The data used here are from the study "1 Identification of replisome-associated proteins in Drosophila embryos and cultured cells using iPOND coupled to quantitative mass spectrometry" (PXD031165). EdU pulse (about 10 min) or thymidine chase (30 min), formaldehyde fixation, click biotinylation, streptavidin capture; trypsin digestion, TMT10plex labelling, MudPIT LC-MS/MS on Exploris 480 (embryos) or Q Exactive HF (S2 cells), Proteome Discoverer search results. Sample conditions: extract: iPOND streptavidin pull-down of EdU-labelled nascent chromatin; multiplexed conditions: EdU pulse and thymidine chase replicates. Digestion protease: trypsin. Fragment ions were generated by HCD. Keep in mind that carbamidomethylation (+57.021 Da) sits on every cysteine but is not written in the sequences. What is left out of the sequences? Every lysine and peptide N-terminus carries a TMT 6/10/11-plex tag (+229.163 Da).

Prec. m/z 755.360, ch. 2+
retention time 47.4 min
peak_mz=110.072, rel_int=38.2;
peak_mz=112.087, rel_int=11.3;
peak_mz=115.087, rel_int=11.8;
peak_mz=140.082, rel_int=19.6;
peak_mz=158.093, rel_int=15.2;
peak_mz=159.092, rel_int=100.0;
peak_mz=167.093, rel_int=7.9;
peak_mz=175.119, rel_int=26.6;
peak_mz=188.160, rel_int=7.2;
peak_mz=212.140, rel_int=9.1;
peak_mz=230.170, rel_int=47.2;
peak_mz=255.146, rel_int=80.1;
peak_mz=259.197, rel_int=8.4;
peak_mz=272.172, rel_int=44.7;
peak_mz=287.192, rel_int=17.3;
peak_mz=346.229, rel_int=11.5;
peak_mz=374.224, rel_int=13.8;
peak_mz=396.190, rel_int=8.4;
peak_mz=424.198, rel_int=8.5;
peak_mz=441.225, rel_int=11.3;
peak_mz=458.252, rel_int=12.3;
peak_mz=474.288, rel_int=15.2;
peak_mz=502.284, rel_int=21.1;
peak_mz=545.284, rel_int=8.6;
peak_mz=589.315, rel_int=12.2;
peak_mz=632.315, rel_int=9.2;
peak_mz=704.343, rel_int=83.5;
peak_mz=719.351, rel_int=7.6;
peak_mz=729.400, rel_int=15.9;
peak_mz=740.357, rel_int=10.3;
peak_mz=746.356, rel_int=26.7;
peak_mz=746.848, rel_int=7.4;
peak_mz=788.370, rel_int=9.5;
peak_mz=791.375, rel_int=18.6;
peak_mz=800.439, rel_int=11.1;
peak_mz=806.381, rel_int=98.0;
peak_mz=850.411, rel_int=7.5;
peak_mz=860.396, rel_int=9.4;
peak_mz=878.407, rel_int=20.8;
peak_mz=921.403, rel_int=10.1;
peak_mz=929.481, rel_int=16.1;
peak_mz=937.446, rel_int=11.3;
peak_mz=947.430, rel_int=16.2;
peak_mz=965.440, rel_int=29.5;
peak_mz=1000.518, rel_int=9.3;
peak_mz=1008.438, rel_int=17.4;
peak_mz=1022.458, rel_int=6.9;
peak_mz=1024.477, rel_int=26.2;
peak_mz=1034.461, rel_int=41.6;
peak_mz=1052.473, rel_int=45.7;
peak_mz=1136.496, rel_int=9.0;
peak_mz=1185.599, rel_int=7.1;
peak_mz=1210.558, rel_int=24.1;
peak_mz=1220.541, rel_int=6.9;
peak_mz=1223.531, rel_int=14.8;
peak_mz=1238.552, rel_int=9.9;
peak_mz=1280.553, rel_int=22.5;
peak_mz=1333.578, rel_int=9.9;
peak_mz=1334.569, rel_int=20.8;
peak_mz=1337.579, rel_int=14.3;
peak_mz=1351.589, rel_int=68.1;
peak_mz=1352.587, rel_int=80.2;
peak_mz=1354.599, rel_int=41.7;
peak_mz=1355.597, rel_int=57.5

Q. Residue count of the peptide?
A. Length: 12 residues.

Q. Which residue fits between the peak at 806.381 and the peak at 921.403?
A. It works out to 115.022, which fits aspartate (D) (residue mass 115.027).

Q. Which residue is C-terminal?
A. R = arginine.

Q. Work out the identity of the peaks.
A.
- imm(R-NH3), 112.087
- y(1)-NH3, 158.093
- imm(W), 159.092
- y(1), 175.119
- whole tag, 230.170
- y(2)-NH3, 255.146
- a(1), 259.197
- y(2), 272.172
- b(1), 287.192
- a(2), 346.229
- b(2), 374.224
- y(3)-NH3, 441.225
- y(3), 458.252
- a(3), 474.288
- b(3), 502.284
- y(4), 545.284
- b(4), 589.315
- y(5), 632.315
- b(5), 704.343
- y(6), 719.351
- parent-H2O²⁺, 746.356
- parent-NH3²⁺, 746.848
- y(7)-H2O, 788.370
- b(6), 791.375
- y(7), 806.381
- a(7), 850.411
- b(7)-H2O, 860.396
- b(7), 878.407
- y(8), 921.403
- a(8), 937.446
- b(8)-H2O, 947.430
- b(8), 965.440
- y(9), 1008.438
- a(9), 1024.477
- b(9)-H2O, 1034.461
- b(9), 1052.473
- y(10), 1136.496
- a(10), 1210.558
- b(10)-H2O, 1220.541
- y(11), 1223.531
- b(10), 1238.552

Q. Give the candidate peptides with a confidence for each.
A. GSQSDSSSSWPR (99%)

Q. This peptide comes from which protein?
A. RE01590p (Dmel\CG13126, Q9VL60), residues 379 to 390.

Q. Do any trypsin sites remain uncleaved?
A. No missed sites.

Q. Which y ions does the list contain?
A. y1, y2, y3, y4, y5, y6, y7, y8, y9, y10 and y11.